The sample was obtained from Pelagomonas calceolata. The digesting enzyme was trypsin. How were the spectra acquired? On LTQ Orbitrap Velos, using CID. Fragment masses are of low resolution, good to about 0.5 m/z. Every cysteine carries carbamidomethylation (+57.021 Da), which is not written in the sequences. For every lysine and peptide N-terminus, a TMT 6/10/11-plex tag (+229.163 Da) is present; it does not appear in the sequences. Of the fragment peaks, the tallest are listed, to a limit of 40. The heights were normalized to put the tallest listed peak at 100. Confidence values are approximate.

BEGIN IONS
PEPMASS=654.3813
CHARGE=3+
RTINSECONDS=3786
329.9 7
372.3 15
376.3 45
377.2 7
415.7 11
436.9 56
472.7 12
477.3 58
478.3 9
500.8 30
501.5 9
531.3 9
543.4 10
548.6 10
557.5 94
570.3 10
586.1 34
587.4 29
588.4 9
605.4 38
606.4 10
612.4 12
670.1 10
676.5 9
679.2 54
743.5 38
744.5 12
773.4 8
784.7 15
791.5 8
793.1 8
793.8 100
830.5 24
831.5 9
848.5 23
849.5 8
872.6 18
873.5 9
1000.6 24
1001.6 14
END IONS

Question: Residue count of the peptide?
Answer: 14 residues.

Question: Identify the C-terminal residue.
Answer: That is lysine (K).

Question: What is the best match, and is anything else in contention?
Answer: TVTVLEQLGDAQTK
Estimated confidence: 99%

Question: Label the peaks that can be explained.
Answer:
329.9 y4-H2O++
376.3 y1+
377.2 y1+ M+1
436.9 b6++
477.3 y2+
478.3 y2+ M+1
500.8 b7++
531.3 b3+
548.6 b8-H2O++
557.5 b8++
586.1 b9++
587.4 y3-H2O+
605.4 y3+
606.4 y3+ M+1
612.4 b4-H2O+
670.1 b11-H2O++
676.5 y4+
679.2 b11++
743.5 b5+
744.5 b5+ M+1
773.4 y5-H2O+
791.5 y5+
793.8 b13++
830.5 y6-H2O+
848.5 y6+
849.5 y6+ M+1
872.6 b6+
873.5 b6+ M+1
1000.6 b7+
1001.6 b7+ M+1

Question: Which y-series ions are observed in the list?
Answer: y1, y2, y3, y4, y5 and y6.

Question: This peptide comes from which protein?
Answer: CCT-theta (PECAL_6P10660, A0A8J2T2J6), residues 363 to 376.